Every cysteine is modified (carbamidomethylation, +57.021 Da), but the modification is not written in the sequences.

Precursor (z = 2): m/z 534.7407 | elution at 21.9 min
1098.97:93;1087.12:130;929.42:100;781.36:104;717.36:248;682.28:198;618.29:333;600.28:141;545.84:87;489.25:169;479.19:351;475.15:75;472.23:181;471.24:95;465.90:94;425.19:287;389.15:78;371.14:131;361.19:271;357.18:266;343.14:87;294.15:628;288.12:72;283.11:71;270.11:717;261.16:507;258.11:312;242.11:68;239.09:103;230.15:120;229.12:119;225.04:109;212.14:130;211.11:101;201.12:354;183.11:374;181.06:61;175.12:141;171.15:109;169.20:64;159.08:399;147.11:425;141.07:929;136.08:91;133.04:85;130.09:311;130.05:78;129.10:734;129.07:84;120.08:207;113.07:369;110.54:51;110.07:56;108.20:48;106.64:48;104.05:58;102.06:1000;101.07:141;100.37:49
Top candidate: GTEVEQMM[Oxidation]K, 0.95; alternatively GTEVEQM[Oxidation]MK, 0.05
The doubt is over which residue is modified.
Formula: C42H73N11O17S2 | Precursor mass error: +3.8 ppm | Explained intensity: 59% | Bond coverage: 6 of 8
Marked peaks for the leading candidate:
- Imm-Q, 101.07
- Imm-E, 102.06
- Imm-M, 104.05
- y(1)-18, 129.10
- y(1)-17, 130.09
- b(2)-18, 141.07
- y(1), 147.11
- b(2), 159.08
- y(2)-64, 230.15
- b(3)-18, 270.11
- b(3), 288.12
- y(2), 294.15
- internal VEQ, 357.18
- y(3)-64, 361.19
- internal EQM-18, 371.14
- internal EQM, 389.15
- y(3), 425.19
- y(4)-64, 489.25
- y(5)-64, 618.29
- y(5), 682.28
- y(6)-64, 717.36
- y(6), 781.36

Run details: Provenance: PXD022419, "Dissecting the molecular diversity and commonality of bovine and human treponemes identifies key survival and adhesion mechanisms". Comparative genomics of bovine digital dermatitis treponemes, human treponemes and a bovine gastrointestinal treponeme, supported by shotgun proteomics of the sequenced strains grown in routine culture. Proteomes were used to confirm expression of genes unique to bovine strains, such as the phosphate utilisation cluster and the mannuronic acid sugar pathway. Experimental condition: organism: Treponema sp. T19; material: cell pellet. The proteins had been digested by trypsin. Instrument of acquisition: Q Exactive.